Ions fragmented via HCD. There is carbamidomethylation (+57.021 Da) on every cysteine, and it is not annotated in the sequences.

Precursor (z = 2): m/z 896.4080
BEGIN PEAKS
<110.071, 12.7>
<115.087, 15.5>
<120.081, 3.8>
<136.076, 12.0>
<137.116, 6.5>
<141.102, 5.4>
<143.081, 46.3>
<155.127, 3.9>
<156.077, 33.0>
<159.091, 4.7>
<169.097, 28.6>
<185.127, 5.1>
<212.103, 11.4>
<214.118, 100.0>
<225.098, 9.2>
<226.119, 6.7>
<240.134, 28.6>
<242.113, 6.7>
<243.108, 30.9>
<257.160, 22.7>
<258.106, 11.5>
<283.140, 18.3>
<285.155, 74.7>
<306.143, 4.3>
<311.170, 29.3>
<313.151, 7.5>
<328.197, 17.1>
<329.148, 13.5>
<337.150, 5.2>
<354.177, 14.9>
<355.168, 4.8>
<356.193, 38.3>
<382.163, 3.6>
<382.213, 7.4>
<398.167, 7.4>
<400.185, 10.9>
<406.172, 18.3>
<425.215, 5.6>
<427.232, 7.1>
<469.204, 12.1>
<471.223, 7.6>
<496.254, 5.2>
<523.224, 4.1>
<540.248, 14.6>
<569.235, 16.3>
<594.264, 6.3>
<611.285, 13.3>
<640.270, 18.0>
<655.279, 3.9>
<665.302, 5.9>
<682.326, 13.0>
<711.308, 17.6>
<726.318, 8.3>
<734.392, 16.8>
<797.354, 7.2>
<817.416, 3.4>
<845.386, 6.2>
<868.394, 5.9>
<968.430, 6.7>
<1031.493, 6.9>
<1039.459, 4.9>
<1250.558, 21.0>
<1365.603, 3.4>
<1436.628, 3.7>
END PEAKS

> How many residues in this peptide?
The peptide has 18 residues.

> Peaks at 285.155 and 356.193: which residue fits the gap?
The observed gap, 71.038, agrees with the residue mass of alanine (A), 71.037.

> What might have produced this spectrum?
AAAAAADPNAAWAAYYSH
How sure: confident, 99%
Alternatives: none close

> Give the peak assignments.
110.071  H immonium
115.087  a2
136.076  Y immonium
143.081  b2
156.077  y1
159.091  W immonium
212.103  int. PN
214.118  b3
225.098  y2-H2O
243.108  y2
257.160  a4
283.140  int. PNA
285.155  b4
306.143  int. AAY
328.197  a5
329.148  int. AAAD
354.177  int. PNAA
356.193  b5
398.167  int. AYY
406.172  y3
427.232  b6
469.204  int. AAYY
569.235  y4
640.270  y5
711.308  y6
968.430  y8
1039.459  y9
1250.558  y11
1436.628  y13

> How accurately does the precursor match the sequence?
The computed m/z is 896.4079; the error is therefore +0.1 ppm.

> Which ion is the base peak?
For m/z 214.118, the assignment is b3: the first 3 residues (AAA), charge 1+.